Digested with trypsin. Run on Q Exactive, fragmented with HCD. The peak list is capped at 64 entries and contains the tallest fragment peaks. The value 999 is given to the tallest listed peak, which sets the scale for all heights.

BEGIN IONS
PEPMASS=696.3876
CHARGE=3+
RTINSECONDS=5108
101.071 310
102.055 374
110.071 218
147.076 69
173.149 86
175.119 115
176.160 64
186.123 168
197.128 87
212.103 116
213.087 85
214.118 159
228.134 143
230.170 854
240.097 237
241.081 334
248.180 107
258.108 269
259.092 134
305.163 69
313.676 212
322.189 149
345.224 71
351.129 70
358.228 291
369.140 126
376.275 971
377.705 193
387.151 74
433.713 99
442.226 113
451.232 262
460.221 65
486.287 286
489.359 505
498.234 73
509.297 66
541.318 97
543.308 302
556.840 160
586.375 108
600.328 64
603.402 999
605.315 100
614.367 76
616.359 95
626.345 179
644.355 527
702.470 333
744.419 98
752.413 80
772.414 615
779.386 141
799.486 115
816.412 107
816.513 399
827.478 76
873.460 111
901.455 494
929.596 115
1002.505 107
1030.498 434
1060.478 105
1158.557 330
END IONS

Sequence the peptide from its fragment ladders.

The 3+ precursor at m/z 696.3876 corresponds to a neutral mass of 2086.141 Da.

In the y series, reading runs from the C-terminus and begins at water plus a proton (19.018):
y1 376.275: +357.257 = K(+229.16)
y2 489.359: +113.084 = L/I
y3 603.402: +114.043 = N
y4 702.470: +99.068 = V
y5 816.513: +114.043 = N
y6 929.596: +113.083 = L/I
What remains between the final y ion and the whole peptide (MH+)? 1157.55 = residues not identified by this step

b series from the N-terminal end, starting value H+ (1.007):
b1 358.228: +357.221 = Q with the terminal +229.16
b2 486.287: +128.059 = Q
b3 543.308: +57.021 = G
b4 644.355: +101.047 = T
b5 772.414: +128.059 = Q
b6 901.455: +129.041 = E
b7 1030.498: +129.043 = E
b8 1158.557: +128.059 = Q

Peptide: [+229.1629]-QQGTQEEQLNVNLK[+229.1629] | calculated mass: 2086.142 Da. Note that the steps do not separate L from I.

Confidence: confident
Explained peaks: {"603.40": "y3", "376.28": "y1", "230.17": "whole tag", "772.41": "b5", "644.36": "b4", "489.36": "y2", "901.46": "b6", "1030.50": "b7", "816.51": "y5", "102.06": "E immonium", "241.08": "internal EE-H2O", "702.47": "y4", "1158.56": "b8", "101.07": "Q immonium", "543.31": "b3", "358.23": "b1", "486.29": "b2", "258.11": "internal QE", "240.10": "internal QE-H2O", "626.35": "b4-H2O", "186.12": "internal NV-CO", "214.12": "internal NV", "228.13": "internal LN", "259.09": "internal EE", "369.14": "internal QEE-H2O", "929.60": "y6", "799.49": "y5-NH3", "873.46": "a6", "586.38": "y3-NH3", "1002.51": "a7", "744.42": "a5", "616.36": "a4", "387.15": "internal QEE"}
Probably co-isolated: [+229.1629]-IM[+15.9949]DPNIVGNEHYDVAR, charge 3, m/z 696.69; its peaks: y1 175.12, y3 345.22, b3 605.32, b5 816.41, y9 1060.48